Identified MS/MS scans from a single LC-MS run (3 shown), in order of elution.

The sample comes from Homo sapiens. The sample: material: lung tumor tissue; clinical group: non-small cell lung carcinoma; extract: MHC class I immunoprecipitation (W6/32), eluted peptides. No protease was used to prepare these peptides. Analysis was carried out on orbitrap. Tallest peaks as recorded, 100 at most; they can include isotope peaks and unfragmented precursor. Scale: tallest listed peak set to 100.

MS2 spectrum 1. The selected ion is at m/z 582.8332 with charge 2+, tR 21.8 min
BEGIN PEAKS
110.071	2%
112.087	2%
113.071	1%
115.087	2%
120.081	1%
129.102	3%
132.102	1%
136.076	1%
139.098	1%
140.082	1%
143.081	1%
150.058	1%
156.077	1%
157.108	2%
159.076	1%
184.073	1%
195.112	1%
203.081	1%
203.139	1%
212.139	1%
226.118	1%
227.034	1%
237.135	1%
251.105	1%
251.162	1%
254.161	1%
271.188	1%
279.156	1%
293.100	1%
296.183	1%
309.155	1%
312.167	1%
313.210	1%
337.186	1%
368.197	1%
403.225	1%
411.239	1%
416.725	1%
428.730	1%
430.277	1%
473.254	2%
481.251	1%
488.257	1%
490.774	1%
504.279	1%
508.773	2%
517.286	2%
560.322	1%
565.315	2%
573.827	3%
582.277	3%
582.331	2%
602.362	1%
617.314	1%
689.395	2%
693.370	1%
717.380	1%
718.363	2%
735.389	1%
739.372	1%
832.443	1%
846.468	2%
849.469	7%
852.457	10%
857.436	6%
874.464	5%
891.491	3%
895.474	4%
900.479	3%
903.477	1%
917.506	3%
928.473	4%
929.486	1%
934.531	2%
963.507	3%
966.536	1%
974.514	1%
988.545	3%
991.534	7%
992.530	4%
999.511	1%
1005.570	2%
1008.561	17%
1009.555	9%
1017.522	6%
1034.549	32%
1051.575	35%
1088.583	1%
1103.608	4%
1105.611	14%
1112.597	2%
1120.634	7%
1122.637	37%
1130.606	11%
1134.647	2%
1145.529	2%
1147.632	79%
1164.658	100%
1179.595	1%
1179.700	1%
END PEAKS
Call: RRYSATRAAL
Estimated confidence: probable
Calculated mass: 1163.6523 Da | Intensity explained: 36%
Peak annotations: 112.087 imm R-NH3, 132.102 y1, 136.076 imm Y, 203.139 y2, 296.183 b2-NH3, 313.210 b2, 368.197 b6++, 430.277 y4, 473.254 b8-NH3++, 508.773 b9-NH3++, 517.286 b9++, 573.827 precursor-H2O++, 602.362 y6, 617.314 b5-NH3, 689.395 y7, 717.380 b6-H2O, 718.363 b6-NH3, 735.389 b6, 852.457 y8, 874.464 b7-NH3, 891.491 b7, 991.534 y9-NH3, 992.530 y9-NH3 isotope, 1008.561 y9, 1009.555 y9 isotope, 1164.658 precursor

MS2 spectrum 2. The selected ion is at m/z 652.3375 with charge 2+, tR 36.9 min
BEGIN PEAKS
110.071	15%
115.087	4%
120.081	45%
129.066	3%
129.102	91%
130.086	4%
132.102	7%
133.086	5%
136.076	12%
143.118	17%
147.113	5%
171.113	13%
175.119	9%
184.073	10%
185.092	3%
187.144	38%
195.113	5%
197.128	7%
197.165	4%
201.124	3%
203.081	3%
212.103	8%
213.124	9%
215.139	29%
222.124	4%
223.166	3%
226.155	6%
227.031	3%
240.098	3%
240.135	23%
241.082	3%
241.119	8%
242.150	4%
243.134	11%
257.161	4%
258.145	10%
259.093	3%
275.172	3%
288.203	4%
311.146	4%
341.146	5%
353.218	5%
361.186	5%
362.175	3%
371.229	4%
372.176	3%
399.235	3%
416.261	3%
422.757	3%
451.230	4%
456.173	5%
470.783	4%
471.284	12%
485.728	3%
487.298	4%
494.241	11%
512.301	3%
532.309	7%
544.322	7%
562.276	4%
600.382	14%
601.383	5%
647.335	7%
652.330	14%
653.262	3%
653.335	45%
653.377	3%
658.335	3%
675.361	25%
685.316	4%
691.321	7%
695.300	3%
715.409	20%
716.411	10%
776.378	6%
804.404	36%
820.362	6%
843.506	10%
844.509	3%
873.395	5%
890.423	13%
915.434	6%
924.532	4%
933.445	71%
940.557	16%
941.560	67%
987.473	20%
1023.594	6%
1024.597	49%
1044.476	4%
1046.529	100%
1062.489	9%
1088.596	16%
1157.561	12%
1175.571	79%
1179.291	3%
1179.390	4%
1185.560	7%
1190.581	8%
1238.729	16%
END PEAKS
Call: KELEEMQQRL
Estimated confidence: secure
Calculated mass: 1302.6602 Da | Intensity explained: 32%
Peak annotations: 132.102 y1, 240.135 b2-H2O, 241.119 b2-NH3, 258.145 b2, 288.203 y2, 353.218 b3-H2O, 371.229 b3, 372.176 ELE internal, 399.235 y3-NH3, 416.261 y3, 544.322 y4, 658.335 y5-NH3, 675.361 y5, 804.404 y6, 915.434 y7-H2O, 933.445 y7, 1046.529 y8, 1157.561 y9-H2O, 1175.571 y9
Probably co-isolated: TIM[Oxidation]PKDIQLAR (2+), giving 175.119 y1, 215.139 b2, 362.175 b3, 487.298 y4, 600.382 y5, 715.409 y6, 843.506 y7, 940.557 y8

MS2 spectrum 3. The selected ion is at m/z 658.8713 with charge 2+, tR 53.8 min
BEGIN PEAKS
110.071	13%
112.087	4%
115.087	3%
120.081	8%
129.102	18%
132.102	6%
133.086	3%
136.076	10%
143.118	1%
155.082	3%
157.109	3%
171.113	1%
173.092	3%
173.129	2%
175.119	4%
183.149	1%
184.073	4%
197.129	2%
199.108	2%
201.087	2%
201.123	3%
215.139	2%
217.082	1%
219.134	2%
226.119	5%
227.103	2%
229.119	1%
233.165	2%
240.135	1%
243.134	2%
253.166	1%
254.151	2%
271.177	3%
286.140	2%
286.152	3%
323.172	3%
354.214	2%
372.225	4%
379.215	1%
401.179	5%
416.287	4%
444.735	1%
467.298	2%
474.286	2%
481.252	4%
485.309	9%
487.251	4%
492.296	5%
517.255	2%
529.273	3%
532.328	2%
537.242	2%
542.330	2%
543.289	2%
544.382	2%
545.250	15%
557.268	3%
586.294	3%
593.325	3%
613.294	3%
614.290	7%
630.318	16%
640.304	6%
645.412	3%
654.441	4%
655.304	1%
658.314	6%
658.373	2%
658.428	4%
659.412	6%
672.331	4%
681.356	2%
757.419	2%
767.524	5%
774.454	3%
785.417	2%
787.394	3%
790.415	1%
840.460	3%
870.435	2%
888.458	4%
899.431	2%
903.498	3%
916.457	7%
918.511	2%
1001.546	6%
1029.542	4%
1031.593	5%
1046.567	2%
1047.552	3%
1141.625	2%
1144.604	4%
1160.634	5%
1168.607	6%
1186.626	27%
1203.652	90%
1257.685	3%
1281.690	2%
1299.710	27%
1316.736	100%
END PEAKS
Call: REKEELMLRL
Estimated confidence: probable
Calculated mass: 1315.7282 Da | Intensity explained: 30%
Peak annotations: 112.087 imm R-NH3, 132.102 y1, 271.177 y2-NH3, 286.152 b2, 379.215 y6-NH3++, 532.328 y4, 543.289 b4, 593.325 b9++, 645.412 y5, 655.304 b5-NH3, 672.331 b5, 757.419 a6, 774.454 y6, 785.417 b6, 888.458 a7, 899.431 b7-NH3, 903.498 y7, 916.457 b7, 1001.546 a8, 1029.542 b8, 1031.593 y8, 1160.634 y9, 1168.607 b9-NH3, 1316.736 precursor